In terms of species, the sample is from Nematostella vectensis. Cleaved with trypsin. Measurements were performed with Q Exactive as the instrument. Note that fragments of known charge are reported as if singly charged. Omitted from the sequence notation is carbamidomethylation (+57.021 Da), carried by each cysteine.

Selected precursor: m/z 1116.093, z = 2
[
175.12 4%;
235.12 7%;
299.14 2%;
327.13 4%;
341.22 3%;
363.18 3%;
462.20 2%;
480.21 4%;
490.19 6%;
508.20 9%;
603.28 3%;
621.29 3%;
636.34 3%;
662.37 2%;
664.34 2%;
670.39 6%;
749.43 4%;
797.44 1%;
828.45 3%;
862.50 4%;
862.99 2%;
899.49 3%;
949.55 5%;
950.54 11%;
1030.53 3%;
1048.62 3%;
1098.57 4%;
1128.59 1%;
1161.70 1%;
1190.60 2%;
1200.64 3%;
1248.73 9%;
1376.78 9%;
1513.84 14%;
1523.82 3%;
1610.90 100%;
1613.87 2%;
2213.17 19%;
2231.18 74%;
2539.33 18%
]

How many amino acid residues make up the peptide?
20 residues in total.

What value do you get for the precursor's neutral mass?
By the relation M = (m/z − 1.00728) × 2, M is 2230.171 Da.

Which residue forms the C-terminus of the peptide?
R, that is, arginine.

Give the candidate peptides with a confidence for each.
EGSAYIPHQSLVSIITNVFR, almost certain

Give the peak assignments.
175.12,y1
235.12,int(PH)
327.13,b4-H2O
363.18,int(PHQ)
480.21,a5
490.19,b5-H2O
508.20,b5
603.28,b6-H2O
621.29,b6
636.34,y5
749.43,y6
797.44,y14-NH3^2
862.50,y7
949.55,y8
1048.62,y9
1161.70,y10
1248.73,y11
1376.78,y12
1513.84,y13
1610.90,y14
2231.18,p

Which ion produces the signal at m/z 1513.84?
The ion observed at m/z 1513.84 is y13. It represents the last 13 residues (HQSLVSIITNVFR), charge 1+.